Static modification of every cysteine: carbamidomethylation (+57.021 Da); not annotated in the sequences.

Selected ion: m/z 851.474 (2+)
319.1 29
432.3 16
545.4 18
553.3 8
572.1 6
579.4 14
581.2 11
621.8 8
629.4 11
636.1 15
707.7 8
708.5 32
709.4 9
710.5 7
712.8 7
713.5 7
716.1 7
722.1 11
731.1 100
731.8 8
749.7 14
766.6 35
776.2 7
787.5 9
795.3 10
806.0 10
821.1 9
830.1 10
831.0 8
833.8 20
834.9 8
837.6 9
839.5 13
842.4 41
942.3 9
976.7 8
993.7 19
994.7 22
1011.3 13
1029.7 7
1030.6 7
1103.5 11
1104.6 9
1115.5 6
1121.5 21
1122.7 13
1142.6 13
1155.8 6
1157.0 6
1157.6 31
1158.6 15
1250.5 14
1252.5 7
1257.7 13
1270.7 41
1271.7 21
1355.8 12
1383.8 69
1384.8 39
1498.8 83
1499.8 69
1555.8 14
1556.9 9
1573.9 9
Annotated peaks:
319.1  y3
432.3  y4
545.4  y5
708.5  y6
1121.5  y9
1250.5  y10
731.1  y12++
766.6  y13++
581.2  b6
1157.6  b10
579.4  b10++
1270.7  b11
1383.8  b12
1498.8  b13
1555.8  b14
1103.5  y9-H2O
553.3  a6
1355.8  a12
842.4  p-H2O++
1104.6  y9-H2O M+1
1122.7  y9 M+1
1158.6  b10 M+1
1271.7  b11 M+1
1384.8  b12 M+1
1499.8  b13 M+1
1556.9  b14 M+1
Proposed peptide: LGAPIEQREYLIDGK
Probability: 99%
Lower-ranked matches: nothing close
Modifications: none
Chemical formula: C76H124N20O24
Calculated monoisotopic mass: 1700.9097 Da
Intensity explained: 67%
Observed mass: 1700.933 Da
Residues the ladder does not order: L1-G2, P4-I5, Q7-E9

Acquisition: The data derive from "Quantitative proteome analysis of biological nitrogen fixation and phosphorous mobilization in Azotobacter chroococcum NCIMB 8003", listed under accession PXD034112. Sample conditions: organism: Azotobacter chroococcum; strain: NCIMB 8003; material: cells. Proteins were subjected to digestion with trypsin. MS instrument: Orbitrap Fusion | fragmentation: CID. Fragment masses are of low resolution, good to about 0.5 m/z.